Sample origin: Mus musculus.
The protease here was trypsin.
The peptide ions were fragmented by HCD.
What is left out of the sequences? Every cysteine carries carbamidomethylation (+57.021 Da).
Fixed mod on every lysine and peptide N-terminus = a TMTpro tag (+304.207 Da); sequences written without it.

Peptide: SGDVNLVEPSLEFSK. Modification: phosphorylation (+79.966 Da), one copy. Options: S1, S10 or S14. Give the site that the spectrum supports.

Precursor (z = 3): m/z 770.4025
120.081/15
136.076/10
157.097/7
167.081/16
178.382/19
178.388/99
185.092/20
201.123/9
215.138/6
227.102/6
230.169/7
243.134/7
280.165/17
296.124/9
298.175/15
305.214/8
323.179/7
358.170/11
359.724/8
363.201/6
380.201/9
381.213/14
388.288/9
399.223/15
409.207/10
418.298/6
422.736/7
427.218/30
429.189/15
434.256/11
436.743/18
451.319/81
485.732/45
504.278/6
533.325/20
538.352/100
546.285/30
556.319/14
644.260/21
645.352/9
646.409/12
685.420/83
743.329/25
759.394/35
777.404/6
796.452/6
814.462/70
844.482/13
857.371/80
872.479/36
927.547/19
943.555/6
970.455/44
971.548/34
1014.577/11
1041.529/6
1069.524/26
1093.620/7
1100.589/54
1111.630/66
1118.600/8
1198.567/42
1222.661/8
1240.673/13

The site is S1, and the peptide is written S(ph)GDVNLVEPSLEFSK. For b5 at 857.371, b6 at 970.455 and y7 at 1111.630, S1 gives a match and placement on S10 gives none. Localization to S1 is in line with y2 at 538.352, y3 at 685.420 and b5 at 857.371; localization to S14 is not.

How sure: 99%
Fragment ions:
m/z 120.08: imm F
m/z 157.10: internal PS-28
m/z 167.08: internal PS-18
m/z 185.09: internal PS
m/z 201.12: internal SL
m/z 215.14: internal LE-28
m/z 227.10: internal EP
m/z 243.13: internal LE
m/z 280.17: internal PSL-18
m/z 298.18: internal PSL
m/z 305.21: whole tag
m/z 399.22: y4-17(2+)
m/z 427.22: internal EPSL
m/z 451.32: y1
m/z 538.35: y2
m/z 546.29: b3-98
m/z 556.32: y7(2+)
m/z 644.26: b3
m/z 645.35: b4-98
m/z 685.42: y3
m/z 743.33: b4
m/z 759.39: b5-98
m/z 796.45: y4-18
m/z 814.46: y4
m/z 857.37: b5
m/z 872.48: b6-98
m/z 927.55: y5
m/z 970.46: b6
m/z 971.55: b7-98
m/z 1014.58: y6
m/z 1041.53: a7
m/z 1069.52: b7
m/z 1093.62: y7-18
m/z 1100.59: b8-98
m/z 1111.63: y7
m/z 1198.57: b8
m/z 1222.66: y8-18
m/z 1240.67: y8